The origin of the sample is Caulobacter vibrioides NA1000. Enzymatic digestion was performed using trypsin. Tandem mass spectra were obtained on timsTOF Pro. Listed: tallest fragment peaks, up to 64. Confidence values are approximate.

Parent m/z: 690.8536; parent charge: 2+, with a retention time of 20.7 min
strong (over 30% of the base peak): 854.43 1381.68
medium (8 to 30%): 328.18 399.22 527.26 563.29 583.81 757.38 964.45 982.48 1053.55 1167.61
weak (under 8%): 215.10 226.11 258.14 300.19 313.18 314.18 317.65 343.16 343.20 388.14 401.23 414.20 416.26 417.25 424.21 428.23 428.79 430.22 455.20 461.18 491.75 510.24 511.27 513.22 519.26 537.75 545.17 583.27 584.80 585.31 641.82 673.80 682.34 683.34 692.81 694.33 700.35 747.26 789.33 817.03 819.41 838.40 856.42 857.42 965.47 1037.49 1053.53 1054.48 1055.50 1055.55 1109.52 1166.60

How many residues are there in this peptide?
It has 13 residues.

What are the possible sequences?
DVIAQPGHYGAPR [near certain, 99%]

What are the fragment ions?
- b2, 215.10
- a3, 300.19
- b3, 328.18
- b4, 399.22
- y9++, 491.75
- y10++, 527.26
- y5, 563.29
- y11++, 583.81
- precursor-NH3++, 682.34
- y6, 700.35
- y7, 757.38
- y8, 854.43
- b9-NH3, 964.45
- y9-NH3, 965.47
- y9, 982.48
- y10, 1053.53
- b11, 1109.52
- y11, 1166.60

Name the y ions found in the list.
y5, y6, y7, y8, y9, y10 and y11.

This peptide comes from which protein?
TolB protein (CCNA_00115, A0A0H3C2S9), residues 461 to 473.

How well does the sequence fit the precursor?
Expected m/z 690.8546; deviation -1.4 ppm.

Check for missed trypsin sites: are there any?
No, none.